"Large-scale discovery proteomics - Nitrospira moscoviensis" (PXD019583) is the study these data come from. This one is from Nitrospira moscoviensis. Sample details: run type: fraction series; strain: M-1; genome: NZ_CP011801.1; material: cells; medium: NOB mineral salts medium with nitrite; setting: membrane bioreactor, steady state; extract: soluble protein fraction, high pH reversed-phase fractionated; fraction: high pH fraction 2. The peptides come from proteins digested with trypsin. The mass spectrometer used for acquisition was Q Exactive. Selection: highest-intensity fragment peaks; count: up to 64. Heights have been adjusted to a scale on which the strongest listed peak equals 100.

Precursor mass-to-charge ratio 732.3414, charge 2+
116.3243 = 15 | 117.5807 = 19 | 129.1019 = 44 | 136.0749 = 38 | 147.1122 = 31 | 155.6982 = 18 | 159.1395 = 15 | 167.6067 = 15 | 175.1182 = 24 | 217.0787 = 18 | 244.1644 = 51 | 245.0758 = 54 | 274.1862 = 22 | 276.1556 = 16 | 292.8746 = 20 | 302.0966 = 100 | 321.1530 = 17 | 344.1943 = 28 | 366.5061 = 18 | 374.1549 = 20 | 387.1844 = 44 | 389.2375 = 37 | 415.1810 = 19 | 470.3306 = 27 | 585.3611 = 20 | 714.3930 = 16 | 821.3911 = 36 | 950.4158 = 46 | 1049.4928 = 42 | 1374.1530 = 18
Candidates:
  DEGIVEGTTQGMAR | 0.90
Modifications: none; Formula: C58H98N18O24S; Calculated mass: 1462.6722 Da; Precursor error: -2.7 ppm; Measured neutral mass: 1462.668 Da
Marked peaks: 175.1182 is y1 +R | 821.3911 is y8 | 1049.4928 is y10 +VE | 245.0758 is b2 +DE | 302.0966 is b3 +G | 415.1810 is b4 +I | 217.0787 is a2 | 387.1844 is a4